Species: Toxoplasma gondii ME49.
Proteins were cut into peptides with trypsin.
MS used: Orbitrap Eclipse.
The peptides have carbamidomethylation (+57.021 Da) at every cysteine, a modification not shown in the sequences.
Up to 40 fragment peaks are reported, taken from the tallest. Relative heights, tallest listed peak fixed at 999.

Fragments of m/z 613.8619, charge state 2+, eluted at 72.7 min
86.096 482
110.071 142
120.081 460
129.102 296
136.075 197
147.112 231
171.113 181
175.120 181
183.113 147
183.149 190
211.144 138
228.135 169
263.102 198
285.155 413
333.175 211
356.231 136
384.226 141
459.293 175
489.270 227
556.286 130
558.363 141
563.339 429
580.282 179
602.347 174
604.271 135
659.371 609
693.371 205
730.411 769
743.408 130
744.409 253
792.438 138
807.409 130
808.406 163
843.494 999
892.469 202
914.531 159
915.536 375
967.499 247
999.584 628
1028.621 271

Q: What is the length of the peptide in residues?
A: Number of residues: 14.

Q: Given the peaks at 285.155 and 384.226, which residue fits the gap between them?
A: Here the gap is 99.071, a match for valine (V) with its residue mass of 99.068.

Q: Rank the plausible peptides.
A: GAVGVLAGLGVGEK, probability 99%

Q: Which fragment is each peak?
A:
147.11 → y1 +K
333.18 → y3 +GE
489.27 → y5 +GV
602.35 → y6 +L
659.37 → y7 +G
730.41 → y8 +A
843.49 → y9 +L
999.58 → y11 +GV
228.14 → b3 +GAV
285.16 → b4 +G
384.23 → b5 +V
129.10 → y1-H2O
356.23 → a5
171.11 → internal-AV
86.10 → imm. L/I

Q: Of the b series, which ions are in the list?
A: b3, b4 and b5.

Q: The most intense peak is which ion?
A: m/z 843.494, ion y9, the last 9 residues (LAGLGVGEK), charge 1+.

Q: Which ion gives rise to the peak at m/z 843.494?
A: At m/z 843.494: y9, corresponding to the last 9 residues (LAGLGVGEK), charge 1+.

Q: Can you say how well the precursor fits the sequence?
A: The calculated m/z is 613.8588, so the error is +5.1 ppm.